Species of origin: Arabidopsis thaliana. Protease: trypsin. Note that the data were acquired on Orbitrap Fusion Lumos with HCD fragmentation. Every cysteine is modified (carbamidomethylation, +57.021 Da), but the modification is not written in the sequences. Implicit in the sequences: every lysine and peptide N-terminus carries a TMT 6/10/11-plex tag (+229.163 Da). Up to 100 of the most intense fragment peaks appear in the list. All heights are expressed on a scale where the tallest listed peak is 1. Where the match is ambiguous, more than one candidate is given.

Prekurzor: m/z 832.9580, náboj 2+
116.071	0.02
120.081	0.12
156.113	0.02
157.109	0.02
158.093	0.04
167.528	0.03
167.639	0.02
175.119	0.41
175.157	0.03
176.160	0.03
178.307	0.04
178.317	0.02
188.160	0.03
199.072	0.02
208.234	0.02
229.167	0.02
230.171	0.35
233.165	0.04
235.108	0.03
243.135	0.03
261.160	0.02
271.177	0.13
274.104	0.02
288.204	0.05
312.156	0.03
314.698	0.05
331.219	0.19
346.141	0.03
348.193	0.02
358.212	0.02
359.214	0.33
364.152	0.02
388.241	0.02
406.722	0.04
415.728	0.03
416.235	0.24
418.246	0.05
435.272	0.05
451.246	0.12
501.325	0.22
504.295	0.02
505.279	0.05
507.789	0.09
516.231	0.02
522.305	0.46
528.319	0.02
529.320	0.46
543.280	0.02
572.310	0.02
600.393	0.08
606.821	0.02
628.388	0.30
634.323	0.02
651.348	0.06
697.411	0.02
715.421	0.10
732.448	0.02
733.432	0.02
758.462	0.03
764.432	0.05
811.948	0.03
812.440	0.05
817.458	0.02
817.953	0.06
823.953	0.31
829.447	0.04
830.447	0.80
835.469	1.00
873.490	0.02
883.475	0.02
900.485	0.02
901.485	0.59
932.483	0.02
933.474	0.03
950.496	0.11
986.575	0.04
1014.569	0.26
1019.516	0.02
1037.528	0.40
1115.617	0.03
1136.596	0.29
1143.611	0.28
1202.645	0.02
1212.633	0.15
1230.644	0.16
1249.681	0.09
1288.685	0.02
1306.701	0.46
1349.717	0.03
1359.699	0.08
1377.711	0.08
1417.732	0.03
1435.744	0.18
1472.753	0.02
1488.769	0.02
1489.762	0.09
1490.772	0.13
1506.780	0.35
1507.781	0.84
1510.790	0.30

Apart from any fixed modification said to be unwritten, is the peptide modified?
No, none to report.

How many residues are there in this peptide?
Residue count: 13.

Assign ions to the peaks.
120.081 → Imm-F
157.109 → y1-H2O
158.093 → y1-NH3
175.119 → y1
230.171 → intact tag
233.165 → int(FI-CO)
235.108 → int(SF)
243.135 → int(IE)
261.160 → int(FI)
271.177 → y2-NH3
274.104 → int(SDA)
288.204 → y2
331.219 → a1
346.141 → int(ESF-H2O)
348.193 → int(SFI)
359.214 → b1
364.152 → int(ESF)
388.241 → a2
416.235 → b2
418.246 → y3-NH3
435.272 → y3
501.325 → a3
504.295 → y4-H2O
505.279 → y4-NH3
522.305 → y4
529.320 → b3
600.393 → a4
628.388 → b4
634.323 → y5-NH3
651.348 → y5
697.411 → b5-H2O
715.421 → b5
764.432 → y6
812.440 → b6-H2O
817.458 → y7-H2O
823.953 → p-H2O++
830.447 → b6
835.469 → y7
873.490 → a7
883.475 → b7-H2O
901.485 → b7
932.483 → y8-H2O
933.474 → y8-NH3
950.496 → y8
986.575 → a8
1014.569 → b8
1019.516 → y9-H2O
1037.528 → y9
1115.617 → a9
1136.596 → y10
1143.611 → b9
1202.645 → a10
1212.633 → b10-H2O
1230.644 → b10
1249.681 → y11
1288.685 → y12-H2O
1306.701 → y12
1349.717 → a11
1359.699 → b11-H2O
1377.711 → b11

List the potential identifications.
EGLVSDAIESFIR, almost certain, 99%